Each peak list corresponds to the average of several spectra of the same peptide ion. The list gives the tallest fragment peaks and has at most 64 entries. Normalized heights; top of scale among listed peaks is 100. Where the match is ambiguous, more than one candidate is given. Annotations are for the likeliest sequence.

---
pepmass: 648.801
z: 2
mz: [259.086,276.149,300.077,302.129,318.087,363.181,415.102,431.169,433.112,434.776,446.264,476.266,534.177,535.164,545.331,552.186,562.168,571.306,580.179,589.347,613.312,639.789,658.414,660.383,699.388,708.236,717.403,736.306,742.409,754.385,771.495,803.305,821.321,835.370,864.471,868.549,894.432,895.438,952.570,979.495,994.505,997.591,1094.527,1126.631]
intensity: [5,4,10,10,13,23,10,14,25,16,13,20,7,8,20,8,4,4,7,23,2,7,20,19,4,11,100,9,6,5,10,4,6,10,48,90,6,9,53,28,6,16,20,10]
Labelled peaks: 276.15 = y2 +EK; 363.18 = y3 +S; 476.27 = y4 +L; 589.35 = y5 +L; 660.38 = y6 +A; 717.40 = y7 +G; 864.47 = y8 +F; 979.50 = y9 +D; 1094.53 = y10 +D; 318.09 = b3 +DSD; 433.11 = b4 +D; 580.18 = b5 +F; 708.24 = b7 +GA; 821.32 = b8 +L; 699.39 = y7-H2O; 300.08 = b3-H2O; 415.10 = b4-H2O; 562.17 = b5-H2O; 803.31 = b8-H2O; 552.19 = a5; 639.79 = prec-H2O(2+)
Peptide: DSDDFGALLSEK (confident)
Elemental formula: C55H85N13O23
Theoretical neutral mass: 1295.5881 Da
Backbone bonds with an ion: 9 of 11

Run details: Sampled organism(s): Zea mays. Fragmented using CID.